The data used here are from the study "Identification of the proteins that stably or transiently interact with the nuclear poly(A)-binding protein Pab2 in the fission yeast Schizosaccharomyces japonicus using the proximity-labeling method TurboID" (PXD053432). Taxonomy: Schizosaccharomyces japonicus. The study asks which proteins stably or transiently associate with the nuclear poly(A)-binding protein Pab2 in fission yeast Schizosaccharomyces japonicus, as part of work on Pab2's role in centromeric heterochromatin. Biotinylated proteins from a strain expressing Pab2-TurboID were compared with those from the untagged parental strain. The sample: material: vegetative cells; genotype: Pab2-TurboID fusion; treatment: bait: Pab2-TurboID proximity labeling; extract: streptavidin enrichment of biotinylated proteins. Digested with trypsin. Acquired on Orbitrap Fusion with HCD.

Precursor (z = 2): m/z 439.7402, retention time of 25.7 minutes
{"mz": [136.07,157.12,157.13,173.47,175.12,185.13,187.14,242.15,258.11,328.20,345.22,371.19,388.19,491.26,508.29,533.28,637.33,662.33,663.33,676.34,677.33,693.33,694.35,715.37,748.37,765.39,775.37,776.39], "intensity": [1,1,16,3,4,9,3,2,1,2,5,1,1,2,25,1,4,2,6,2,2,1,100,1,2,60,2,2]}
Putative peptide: LAGEYGLR - near certain
Modified residues: none | Elemental formula: C39H63N11O12 | Calculated mass: 877.4658 Da | Cleavages seen: 6 of 7
Peak identities:
175.12	y1
345.22	y3
508.29	y4
637.33	y5
694.35	y6
765.39	y7
185.13	b2
242.15	b3
371.19	b4
328.20	y3-NH3
491.26	y4-NH3
676.34	y6-H2O
677.33	y6-NH3
748.37	y7-NH3
157.13	a2
258.11	int. AGE
136.07	Imm-Y